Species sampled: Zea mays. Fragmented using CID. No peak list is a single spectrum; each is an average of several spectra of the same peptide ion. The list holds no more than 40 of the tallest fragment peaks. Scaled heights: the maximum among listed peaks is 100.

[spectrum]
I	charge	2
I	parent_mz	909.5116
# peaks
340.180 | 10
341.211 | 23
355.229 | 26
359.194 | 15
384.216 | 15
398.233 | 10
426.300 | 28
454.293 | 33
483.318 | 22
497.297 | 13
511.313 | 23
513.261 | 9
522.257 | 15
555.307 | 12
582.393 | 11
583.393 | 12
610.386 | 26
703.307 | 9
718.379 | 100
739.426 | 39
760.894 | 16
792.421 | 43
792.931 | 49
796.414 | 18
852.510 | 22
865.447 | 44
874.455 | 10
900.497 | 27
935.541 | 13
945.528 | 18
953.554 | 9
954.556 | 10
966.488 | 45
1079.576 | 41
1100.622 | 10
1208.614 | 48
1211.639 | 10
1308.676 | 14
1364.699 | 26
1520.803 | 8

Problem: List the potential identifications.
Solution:
#1 IIAGVGVEITFPVYSPR, probability 99%

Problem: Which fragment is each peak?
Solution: 359.19 y3, 522.26 y4, 718.38 y6, 865.45 y7, 966.49 y8, 1079.58 y9, 1208.61 y10, 1364.70 y12, 1520.80 y14, 760.89 y14²⁺, 796.41 y15²⁺, 355.23 b4, 454.29 b5, 511.31 b6, 610.39 b7, 739.43 b8, 852.51 b9, 953.55 b10, 1100.62 b11, 935.54 b10-H2O, 426.30 a5, 483.32 a6, 582.39 a7, 900.50 prec-H2O²⁺, 341.21 IAGV internal, 954.56 b10+i

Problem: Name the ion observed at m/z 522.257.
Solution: That peak, m/z 522.257, is y4: the last 4 residues (YSPR), charge 1+.

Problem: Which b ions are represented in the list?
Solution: b4, b5, b6, b7, b8, b9, b10 and b11.

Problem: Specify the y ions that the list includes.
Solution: y3, y4, y6, y7, y8, y9, y10, y12, y14 and y15.

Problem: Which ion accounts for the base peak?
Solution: m/z: 718.379 | Ion: y6 | Description: the last 6 residues (PVYSPR), charge 1+